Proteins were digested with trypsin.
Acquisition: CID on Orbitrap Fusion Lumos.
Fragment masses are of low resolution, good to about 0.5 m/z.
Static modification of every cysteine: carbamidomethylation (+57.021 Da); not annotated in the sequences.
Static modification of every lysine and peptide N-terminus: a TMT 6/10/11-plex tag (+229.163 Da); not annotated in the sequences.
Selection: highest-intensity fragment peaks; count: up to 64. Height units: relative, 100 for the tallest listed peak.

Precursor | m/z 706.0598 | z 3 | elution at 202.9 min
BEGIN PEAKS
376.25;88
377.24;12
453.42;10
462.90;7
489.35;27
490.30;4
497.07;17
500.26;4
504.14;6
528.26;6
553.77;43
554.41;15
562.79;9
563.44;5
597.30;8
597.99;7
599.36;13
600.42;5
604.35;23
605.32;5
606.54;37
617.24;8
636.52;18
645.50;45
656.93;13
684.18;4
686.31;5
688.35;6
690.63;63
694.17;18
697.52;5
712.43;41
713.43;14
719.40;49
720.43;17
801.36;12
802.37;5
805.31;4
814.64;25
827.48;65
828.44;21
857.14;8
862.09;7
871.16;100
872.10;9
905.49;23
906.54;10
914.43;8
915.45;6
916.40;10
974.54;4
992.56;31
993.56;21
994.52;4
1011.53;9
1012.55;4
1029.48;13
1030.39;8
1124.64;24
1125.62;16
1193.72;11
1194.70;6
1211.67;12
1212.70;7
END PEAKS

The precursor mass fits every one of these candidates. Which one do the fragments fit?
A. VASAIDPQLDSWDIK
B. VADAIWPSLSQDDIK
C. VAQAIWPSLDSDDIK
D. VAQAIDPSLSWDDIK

Answer: D, VAQAIDPSLSWDDIK. How many b and y ions match? 9 for A, 5 for B, 7 for C and 18 for D.

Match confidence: 99%
Peaks accounted for: {"y1+": 376.25, "y1+ iso1": 377.24, "y5++": 453.42, "b7++": 462.90, "y2+": 489.35, "y2+ iso1": 490.30, "a3+": 500.26, "b3+": 528.26, "y7++ or b9-H2O++": 553.77, "b9++": 562.79, "b4+": 599.36, "b4+ iso1": 600.42, "y3+": 604.35, "y3+ iso1": 605.32, "b10++": 606.54, "y9-H2O++": 636.52, "y9++": 645.50, "b11-H2O++": 690.63, "b5+": 712.43, "b5+ iso1": 713.43, "y4+": 719.40, "y4+ iso1": 720.43, "b13++": 814.64, "b6+": 827.48, "b6+ iso1": 828.44, "b14-H2O++": 862.09, "b14++": 871.16, "y5+": 905.49, "y6-H2O+": 974.54, "y6+": 992.56, "b8+": 1011.53, "b8+ iso1": 1012.55, "b9+": 1124.64, "b9+ iso1": 1125.62, "b10+": 1211.67, "b10+ iso1": 1212.70}